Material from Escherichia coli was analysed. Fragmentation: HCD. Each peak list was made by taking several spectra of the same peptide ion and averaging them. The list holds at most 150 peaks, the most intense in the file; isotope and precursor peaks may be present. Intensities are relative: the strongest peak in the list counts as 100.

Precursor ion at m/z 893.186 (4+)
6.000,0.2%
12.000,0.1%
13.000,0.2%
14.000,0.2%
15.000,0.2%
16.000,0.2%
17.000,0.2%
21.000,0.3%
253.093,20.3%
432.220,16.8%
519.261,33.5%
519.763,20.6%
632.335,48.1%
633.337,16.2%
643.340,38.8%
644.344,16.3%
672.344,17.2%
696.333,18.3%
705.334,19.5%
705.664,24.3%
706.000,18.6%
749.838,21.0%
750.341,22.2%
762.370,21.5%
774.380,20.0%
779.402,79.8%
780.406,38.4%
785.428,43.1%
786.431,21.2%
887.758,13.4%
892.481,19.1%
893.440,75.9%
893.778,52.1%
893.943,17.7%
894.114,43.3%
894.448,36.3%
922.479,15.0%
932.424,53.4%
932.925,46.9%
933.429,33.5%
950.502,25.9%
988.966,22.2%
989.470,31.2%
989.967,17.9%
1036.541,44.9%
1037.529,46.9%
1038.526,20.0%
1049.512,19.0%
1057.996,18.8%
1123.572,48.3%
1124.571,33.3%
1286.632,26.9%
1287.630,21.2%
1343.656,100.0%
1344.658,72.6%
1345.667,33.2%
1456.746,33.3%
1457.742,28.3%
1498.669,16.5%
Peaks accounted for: 432.22 -> y3, 632.34 -> y5, 779.40 -> y6, 1036.54 -> y9, 1123.57 -> y10, 1286.63 -> y11, 1343.66 -> y12, 1456.75 -> y13, 672.34 -> b5, 785.43 -> b6, 922.48 -> b7, 519.26 -> b8++, 1498.67 -> b12, 749.84 -> b12++, 932.42 -> b15++, 988.97 -> b16++, 705.33 -> b17+++, 762.37 -> y6-NH3, 644.34 -> a5, 253.09 -> int HD, 519.76 -> b8++ isotope, 633.34 -> y5 isotope, 705.66 -> b17+++ isotope, 706.00 -> b17+++ 2nd isotope, 750.34 -> b12++ isotope, 780.41 -> y6 isotope, 786.43 -> b6 isotope, 932.93 -> b15++ isotope, 933.43 -> b15++ 2nd isotope, 989.47 -> b16++ isotope, 989.97 -> b16++ 2nd isotope, 1037.53 -> y9 isotope, 1038.53 -> y9 2nd isotope, 1124.57 -> y10 isotope, 1287.63 -> y11 isotope, 1344.66 -> y12 isotope, 1345.67 -> y12 2nd isotope, 1457.74 -> y13 isotope
Best match: SLREWLHDSQMDLHDIHIGYSSGIFSLQER
Assignment confidence: 0.99
Not ruled out: none
Modified residues: none
Molecular formula: C157H237N45O49S
Calculated monoisotopic mass: 3568.7158 Da
Intensity explained: 76%
Source protein: Biosynthetic arginine decarboxylase (speA, P21170)
Position in protein: 416-445
Taxon: Escherichia coli
Residues whose order the peaks leave open: S1-W5, S9-D12, L13-D15, S22-I24, S26-L27, Q28-R30